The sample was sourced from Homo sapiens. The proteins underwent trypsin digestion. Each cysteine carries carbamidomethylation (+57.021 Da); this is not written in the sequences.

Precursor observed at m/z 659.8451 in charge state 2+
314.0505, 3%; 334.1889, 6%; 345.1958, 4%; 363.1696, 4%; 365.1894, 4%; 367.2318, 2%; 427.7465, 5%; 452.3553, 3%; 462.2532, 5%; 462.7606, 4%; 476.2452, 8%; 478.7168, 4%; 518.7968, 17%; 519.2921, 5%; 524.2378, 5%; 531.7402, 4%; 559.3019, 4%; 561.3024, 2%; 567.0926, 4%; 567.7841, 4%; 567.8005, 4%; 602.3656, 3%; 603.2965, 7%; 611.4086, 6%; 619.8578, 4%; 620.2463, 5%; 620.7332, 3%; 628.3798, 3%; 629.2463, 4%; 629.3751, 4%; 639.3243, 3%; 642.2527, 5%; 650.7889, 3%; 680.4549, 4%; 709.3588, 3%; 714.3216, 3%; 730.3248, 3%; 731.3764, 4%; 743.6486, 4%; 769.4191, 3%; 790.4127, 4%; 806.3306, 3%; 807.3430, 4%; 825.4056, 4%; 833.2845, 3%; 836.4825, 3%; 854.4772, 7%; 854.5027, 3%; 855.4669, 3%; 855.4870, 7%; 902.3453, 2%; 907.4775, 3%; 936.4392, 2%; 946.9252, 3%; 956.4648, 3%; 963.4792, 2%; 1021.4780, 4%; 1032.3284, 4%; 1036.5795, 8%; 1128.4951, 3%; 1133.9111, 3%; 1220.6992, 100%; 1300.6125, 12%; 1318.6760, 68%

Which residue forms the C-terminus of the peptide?
Arginine [R].

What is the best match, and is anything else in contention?
LALS[Phospho]PEDKPIR
Reliability: 0.99

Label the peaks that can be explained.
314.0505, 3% n/a; 334.1889, 6% n/a; 345.1958, 4% n/a; 363.1696, 4% n/a; 365.1894, 4% n/a; 367.2318, 2% b4-H3PO4; 427.7465, 5% y7^2+; 452.3553, 3% n/a; 462.2532, 5% y8-H3PO4^2+; 462.7606, 4% n/a; 476.2452, 8% n/a; 478.7168, 4% n/a; 518.7968, 17% y9-H3PO4^2+; 519.2921, 5% n/a; 524.2378, 5% n/a; 531.7402, 4% n/a; 559.3019, 4% n/a; 561.3024, 2% n/a; 567.0926, 4% n/a; 567.7841, 4% y9^2+; 567.8005, 4% n/a; 602.3656, 3% n/a; 603.2965, 7% y10^2+; 611.4086, 6% n/a; 619.8578, 4% n/a; 620.2463, 5% n/a; 620.7332, 3% n/a; 628.3798, 3% y5; 629.2463, 4% n/a; 629.3751, 4% n/a; 639.3243, 3% n/a; 642.2527, 5% n/a; 650.7889, 3% n/a; 680.4549, 4% n/a; 709.3588, 3% n/a; 714.3216, 3% n/a; 730.3248, 3% n/a; 731.3764, 4% n/a; 743.6486, 4% n/a; 769.4191, 3% n/a; 790.4127, 4% n/a; 806.3306, 3% b7; 807.3430, 4% n/a; 825.4056, 4% n/a; 833.2845, 3% n/a; 836.4825, 3% n/a; 854.4772, 7% y7; 854.5027, 3% n/a; 855.4669, 3% n/a; 855.4870, 7% n/a; 902.3453, 2% n/a; 907.4775, 3% n/a; 936.4392, 2% n/a; 946.9252, 3% n/a; 956.4648, 3% n/a; 963.4792, 2% n/a; 1021.4780, 4% y8; 1032.3284, 4% n/a; 1036.5795, 8% y9-H3PO4; 1128.4951, 3% n/a; 1133.9111, 3% n/a; 1220.6992, 100% n/a; 1300.6125, 12% n/a; 1318.6760, 68% prec

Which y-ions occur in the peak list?
y5, y7, y8, y9 and y10.